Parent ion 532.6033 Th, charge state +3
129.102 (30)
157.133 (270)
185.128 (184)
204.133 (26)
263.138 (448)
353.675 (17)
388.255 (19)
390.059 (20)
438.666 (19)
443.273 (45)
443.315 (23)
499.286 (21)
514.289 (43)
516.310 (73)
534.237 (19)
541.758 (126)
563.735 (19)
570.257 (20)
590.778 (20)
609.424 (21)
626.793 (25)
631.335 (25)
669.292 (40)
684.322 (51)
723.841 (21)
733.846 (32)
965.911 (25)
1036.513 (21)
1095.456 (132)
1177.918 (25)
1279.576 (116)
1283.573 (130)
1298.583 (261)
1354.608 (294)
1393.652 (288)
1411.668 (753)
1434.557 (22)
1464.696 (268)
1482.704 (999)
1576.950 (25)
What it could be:
  IALTDNSIVDQALGK, carrying a calcium ion in place of two protons (+37.947 Da) at an undetermined site (prob. 90%)
Observed mass: 1594.788 Da
Labelled peaks:
129.102 (30) "y1-H2O"
157.133 (270) "a2"
185.128 (184) "b2"
204.133 (26) "y2"
263.138 (448) "none"
353.675 (17) "none"
388.255 (19) "y4"
390.059 (20) "none"
438.666 (19) "none"
443.273 (45) "none"
443.315 (23) "none"
499.286 (21) "y5-NH3"
514.289 (43) "b5"
516.310 (73) "y5"
534.237 (19) "none"
541.758 (126) "y10++"
563.735 (19) "none"
570.257 (20) "none"
590.778 (20) "none"
609.424 (21) "none"
626.793 (25) "none"
631.335 (25) "none"
669.292 (40) "y6"
684.322 (51) "none"
723.841 (21) "none"
733.846 (32) "none"
965.911 (25) "none"
1036.513 (21) "none"
1095.456 (132) "none"
1177.918 (25) "none"
1279.576 (116) "b12"
1283.573 (130) "none"
1298.583 (261) "y12"
1354.608 (294) "none"
1393.652 (288) "y13-H2O"
1411.668 (753) "y13"
1434.557 (22) "none"
1464.696 (268) "y14-H2O"
1482.704 (999) "y14"
1576.950 (25) "none"

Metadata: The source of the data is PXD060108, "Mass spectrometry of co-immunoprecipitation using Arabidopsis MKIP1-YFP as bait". The sample under study is from Arabidopsis thaliana. The sample: strain: Col-0; extract: anti-YFP co-immunoprecipitate. Digestion protease: trypsin. What were the spectra measured on? Q Exactive. Charge deconvolution was applied to those fragments whose charge was readable.